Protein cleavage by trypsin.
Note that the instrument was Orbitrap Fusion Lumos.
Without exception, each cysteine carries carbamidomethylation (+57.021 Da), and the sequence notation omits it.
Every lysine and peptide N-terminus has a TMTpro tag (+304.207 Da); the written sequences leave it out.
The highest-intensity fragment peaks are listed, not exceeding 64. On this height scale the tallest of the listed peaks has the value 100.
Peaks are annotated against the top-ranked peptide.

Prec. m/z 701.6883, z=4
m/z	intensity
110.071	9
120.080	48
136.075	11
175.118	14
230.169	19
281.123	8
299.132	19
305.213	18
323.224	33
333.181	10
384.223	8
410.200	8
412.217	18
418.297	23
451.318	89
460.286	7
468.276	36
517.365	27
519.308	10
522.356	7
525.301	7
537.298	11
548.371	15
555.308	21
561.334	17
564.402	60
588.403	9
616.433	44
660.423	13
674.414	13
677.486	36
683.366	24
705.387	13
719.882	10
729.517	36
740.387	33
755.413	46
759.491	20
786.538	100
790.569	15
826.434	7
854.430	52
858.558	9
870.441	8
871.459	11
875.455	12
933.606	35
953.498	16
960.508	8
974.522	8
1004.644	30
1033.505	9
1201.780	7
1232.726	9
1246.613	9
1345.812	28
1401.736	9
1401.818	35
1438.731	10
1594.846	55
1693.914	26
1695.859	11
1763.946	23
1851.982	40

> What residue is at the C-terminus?
The residue is lysine (K).

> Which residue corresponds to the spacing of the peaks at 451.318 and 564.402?
For a gap of 113.084, the match is leucine or isoleucine (L/I), with residue mass 113.084.

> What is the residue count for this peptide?
Its length is 22 residues.

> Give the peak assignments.
- y1+ +K, 451.318
- y2+ +L, 564.402
- y3+ +L, 677.486
- y4+ +L, 790.569
- y8+, 1201.780
- b1+ +I, 418.297
- b2+ +V, 517.365
- b3+ +V, 616.433
- b4+ +L, 729.517
- b5+ +G, 786.538
- b6+ +F, 933.606
- b7+ +A, 1004.644
- b10+ +GGN, 1232.726
- b11+ +I, 1345.812
- PSN-H2O internal, 281.123
- PSN internal, 299.132
- PSNL internal, 412.217
- PSNLL internal, 525.301
- immonium F, 120.080
- whole tag, 305.213

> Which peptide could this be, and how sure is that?
IVVLGFAGGNIASVPSNLLLLK
Conf.: 99%
Runners-up: none close

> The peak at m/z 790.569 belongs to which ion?
The peak at m/z 790.569 is assigned to y4+, which represents the last 4 residues (LLLK), charge 1+.